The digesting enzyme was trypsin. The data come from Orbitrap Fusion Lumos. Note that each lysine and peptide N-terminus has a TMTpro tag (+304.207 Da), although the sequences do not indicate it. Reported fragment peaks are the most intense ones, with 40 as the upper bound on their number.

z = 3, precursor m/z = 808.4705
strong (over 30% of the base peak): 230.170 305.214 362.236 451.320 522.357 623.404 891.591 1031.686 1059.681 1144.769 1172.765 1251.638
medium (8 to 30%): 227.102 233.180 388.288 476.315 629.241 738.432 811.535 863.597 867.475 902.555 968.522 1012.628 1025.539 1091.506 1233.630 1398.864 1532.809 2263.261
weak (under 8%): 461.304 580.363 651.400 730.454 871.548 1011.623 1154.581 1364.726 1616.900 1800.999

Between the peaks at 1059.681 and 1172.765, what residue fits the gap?
That is a gap of 113.084, so it matches leucine or isoleucine (L/I) (residue mass 113.084).

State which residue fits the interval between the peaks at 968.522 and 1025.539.
With a residue mass of 57.021, glycine (G) matches the gap of 57.017.

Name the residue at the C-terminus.
The residue is lysine (K).

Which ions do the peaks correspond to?
451.320 = y1 +K, 522.357 = y2 +A, 623.404 = y3 +T, 738.432 = y4 +D, 867.475 = y5 +E, 968.522 = y6 +T, 1025.539 = y7 +G, 1154.581 = y8 +E, 1251.638 = y9 +P, 1364.726 = y10 +L, 1532.809 = y12 +PA, 362.236 = b1 +G, 891.591 = b3 +PK, 1059.681 = b5 +PA, 1172.765 = b6 +L, 1398.864 = b8 +PE, 1800.999 = b12, 1233.630 = y9-H2O, 863.597 = a3, 1031.686 = a5, 1144.769 = a6, 227.102 = internal PE, 629.241 = internal PEGTED, 811.535 = internal PKPAL, 305.214 = cleaved tag

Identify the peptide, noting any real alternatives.
#1 GPKPALPEGTEDTAK, probability 99%

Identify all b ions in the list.
b1, b3, b5, b6, b8 and b12.

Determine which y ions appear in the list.
y1, y2, y3, y4, y5, y6, y7, y8, y9, y10 and y12.